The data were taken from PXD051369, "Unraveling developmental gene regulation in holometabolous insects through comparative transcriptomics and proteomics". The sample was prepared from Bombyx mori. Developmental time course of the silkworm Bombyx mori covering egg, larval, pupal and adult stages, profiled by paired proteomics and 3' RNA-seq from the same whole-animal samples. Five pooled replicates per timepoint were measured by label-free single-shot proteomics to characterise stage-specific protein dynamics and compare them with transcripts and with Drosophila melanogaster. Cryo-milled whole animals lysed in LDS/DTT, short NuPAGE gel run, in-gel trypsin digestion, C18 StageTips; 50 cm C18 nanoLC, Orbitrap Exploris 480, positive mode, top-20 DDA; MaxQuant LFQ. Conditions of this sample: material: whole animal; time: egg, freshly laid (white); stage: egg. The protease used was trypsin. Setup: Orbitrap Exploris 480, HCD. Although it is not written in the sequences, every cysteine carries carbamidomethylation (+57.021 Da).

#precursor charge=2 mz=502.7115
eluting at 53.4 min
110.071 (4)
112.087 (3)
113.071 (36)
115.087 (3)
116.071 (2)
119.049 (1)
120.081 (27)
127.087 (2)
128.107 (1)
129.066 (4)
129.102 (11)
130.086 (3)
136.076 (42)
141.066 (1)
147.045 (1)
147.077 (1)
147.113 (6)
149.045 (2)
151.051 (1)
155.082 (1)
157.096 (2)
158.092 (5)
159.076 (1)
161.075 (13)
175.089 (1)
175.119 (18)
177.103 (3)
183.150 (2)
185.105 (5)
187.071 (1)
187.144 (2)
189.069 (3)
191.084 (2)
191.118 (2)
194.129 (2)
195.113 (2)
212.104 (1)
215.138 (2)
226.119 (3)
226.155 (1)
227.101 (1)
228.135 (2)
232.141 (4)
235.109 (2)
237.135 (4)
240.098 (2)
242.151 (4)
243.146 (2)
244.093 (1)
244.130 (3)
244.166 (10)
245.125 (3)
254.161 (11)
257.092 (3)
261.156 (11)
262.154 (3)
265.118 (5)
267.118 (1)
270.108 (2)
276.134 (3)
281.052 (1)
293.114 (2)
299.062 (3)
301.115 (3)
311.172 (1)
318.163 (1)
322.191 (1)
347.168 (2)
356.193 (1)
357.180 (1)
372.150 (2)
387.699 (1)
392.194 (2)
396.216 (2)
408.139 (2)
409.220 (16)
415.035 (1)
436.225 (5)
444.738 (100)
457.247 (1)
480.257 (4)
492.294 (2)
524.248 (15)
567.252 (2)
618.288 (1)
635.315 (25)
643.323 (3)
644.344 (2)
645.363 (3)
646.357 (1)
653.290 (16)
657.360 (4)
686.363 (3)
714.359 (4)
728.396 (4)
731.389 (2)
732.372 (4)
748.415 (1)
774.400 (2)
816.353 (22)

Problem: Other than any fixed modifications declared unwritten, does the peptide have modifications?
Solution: The answer is no.

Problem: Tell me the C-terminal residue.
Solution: It is arginine (R).

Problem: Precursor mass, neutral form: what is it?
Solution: It is 1003.408 Da, since (m/z − 1.00728) × 2 gives that value.

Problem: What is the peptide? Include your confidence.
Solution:
1. GMYEDFSR - firm, 99%

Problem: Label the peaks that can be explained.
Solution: 175.119 y1 +R, 262.154 y2 +S, 409.220 y3 +F, 524.248 y4 +D, 653.290 y5 +E, 816.353 y6 +Y, 189.069 b2 +GM, 158.092 y1-NH3, 245.125 y2-NH3, 392.194 y3-NH3, 161.075 a2, 408.139 internal YED, 112.087 immonium R-NH3, 120.081 immonium F, 136.076 immonium Y